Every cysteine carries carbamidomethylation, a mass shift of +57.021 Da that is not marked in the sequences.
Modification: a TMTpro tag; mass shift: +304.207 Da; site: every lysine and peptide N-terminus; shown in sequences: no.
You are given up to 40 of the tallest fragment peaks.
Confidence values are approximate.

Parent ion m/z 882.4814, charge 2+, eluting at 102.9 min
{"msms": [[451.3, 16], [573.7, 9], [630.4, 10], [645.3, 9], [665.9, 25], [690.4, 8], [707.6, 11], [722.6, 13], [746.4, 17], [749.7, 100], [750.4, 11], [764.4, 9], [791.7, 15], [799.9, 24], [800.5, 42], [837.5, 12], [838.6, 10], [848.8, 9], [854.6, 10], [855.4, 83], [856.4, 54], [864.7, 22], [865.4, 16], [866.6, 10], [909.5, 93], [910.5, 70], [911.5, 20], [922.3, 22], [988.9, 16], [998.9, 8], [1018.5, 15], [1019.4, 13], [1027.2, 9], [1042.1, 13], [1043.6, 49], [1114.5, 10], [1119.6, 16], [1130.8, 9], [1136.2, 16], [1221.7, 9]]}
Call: TINLYPLTNYTF, probability 0.75
Annotation: [(645.3, "y5"), (746.4, "b4"), (855.4, "y7"), (856.4, "y7 isotope"), (909.5, "b5"), (910.5, "b5 isotope"), (1018.5, "y8"), (1114.5, "y9-NH3"), (1119.6, "b7")]

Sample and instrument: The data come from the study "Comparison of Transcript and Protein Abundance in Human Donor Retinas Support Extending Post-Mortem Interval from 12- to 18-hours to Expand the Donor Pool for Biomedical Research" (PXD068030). Organism(s): Homo sapiens. Sample details: material: retina (macular punch inferior to fovea); mixed in multiplex: post-mortem interval 12 h and 18 h, 7 donors; fraction: high pH fraction 31% acetonitrile. Digest: trypsin. Instrument: Orbitrap Eclipse, CID. Expect fragment mass errors of up to 0.5 m/z.